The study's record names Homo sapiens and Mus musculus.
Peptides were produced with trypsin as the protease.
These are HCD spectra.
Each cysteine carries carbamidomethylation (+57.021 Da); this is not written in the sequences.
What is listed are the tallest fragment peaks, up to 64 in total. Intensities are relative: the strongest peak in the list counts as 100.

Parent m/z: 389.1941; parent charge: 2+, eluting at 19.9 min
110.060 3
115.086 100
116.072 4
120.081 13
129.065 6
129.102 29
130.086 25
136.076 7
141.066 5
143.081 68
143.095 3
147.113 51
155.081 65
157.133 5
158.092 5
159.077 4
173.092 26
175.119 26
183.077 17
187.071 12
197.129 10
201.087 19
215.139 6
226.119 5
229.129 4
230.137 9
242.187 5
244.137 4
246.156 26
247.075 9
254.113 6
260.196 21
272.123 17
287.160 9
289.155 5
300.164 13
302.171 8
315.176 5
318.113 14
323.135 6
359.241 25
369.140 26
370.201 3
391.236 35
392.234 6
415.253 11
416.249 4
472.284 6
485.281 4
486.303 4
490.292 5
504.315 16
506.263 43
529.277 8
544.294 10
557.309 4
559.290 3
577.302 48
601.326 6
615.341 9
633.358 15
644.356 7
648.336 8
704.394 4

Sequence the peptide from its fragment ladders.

The 2+ precursor ion, m/z 389.1941, has neutral mass 776.374 Da.

The y series goes from the C-terminus, and its starting value is water plus a proton (19.018):
y1 147.113: +128.095 = K
y2 260.196: +113.083 = L/I
y3 391.236: +131.040 = M
y4 506.263: +115.027 = D
y5 577.302: +71.039 = A
y6 648.336: +71.034 = A
Remainder from the last y ion to MH+: 129.04 = E

b ions in order from the N-terminus, measured from a proton (1.007):
b2 201.087: +200.080 = possibly A + E (order not shown)
b3 272.123: +71.036 = A

The matched peptide reads EAADMLK and has a calculated mass of 776.374 Da. Caveat: nothing in these steps tells L from I.

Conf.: confident
Interpreted peaks: 129.10 y1-H2O; 130.09 y1-NH3; 147.11 y1; 173.09 a2; 183.08 b2-H2O; 201.09 b2; 242.19 y2-H2O; 254.11 b3-H2O; 260.20 y2; 272.12 b3; 289.16 y5²⁺; 318.11 int. ADM; 369.14 b4-H2O; 391.24 y3; 506.26 y4; 559.29 y5-H2O; 577.30 y5; 648.34 y6